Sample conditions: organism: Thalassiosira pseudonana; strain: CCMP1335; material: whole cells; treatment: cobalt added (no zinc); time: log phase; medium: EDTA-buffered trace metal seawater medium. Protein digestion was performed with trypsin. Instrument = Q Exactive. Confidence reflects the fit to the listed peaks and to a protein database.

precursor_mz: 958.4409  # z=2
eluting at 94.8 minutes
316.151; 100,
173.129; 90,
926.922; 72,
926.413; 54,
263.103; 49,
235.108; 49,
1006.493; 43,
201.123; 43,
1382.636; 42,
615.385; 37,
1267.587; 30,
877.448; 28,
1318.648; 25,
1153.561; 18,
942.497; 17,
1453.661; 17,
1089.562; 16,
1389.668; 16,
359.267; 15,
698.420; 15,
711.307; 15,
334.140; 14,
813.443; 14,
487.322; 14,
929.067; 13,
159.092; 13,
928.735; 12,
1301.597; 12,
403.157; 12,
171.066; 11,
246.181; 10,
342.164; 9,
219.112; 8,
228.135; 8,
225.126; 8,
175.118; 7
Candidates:
- SIDFADNFEDM[Oxidation]GAQLVK (very high, 99%)
Modified residues: oxidation on M11; Precursor mass error: +0.2 ppm; Matched intensity: 70%; Backbone bonds with an ion: 12 of 16; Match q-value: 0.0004; Protein match: Mitochondrial chaperonin (HSP60, B5YLQ5); Protein positions: 60-76; Order not fixed by the main ion series: S1-I2, D10-M11, G12-A13, V16-K17
Matched peaks: 316.151 b3+; 173.129 a2+; 263.103 int. DF; 235.108 int. DF-CO; 1006.493 y9+; 201.123 b2+; 1382.636 y12+; 615.385 y6+; 1267.587 y11+; 877.448 y8+; 1153.561 y10+; 942.497 y9-CH4SO+; 1453.661 y13+; 1089.562 y10-CH4SO+; 1389.668 y13-CH4SO+; 359.267 y3+; 698.420 y7-CH4SO+; 334.140 int. DFA; 487.322 y4+; 246.181 y2+; 219.112 int. FA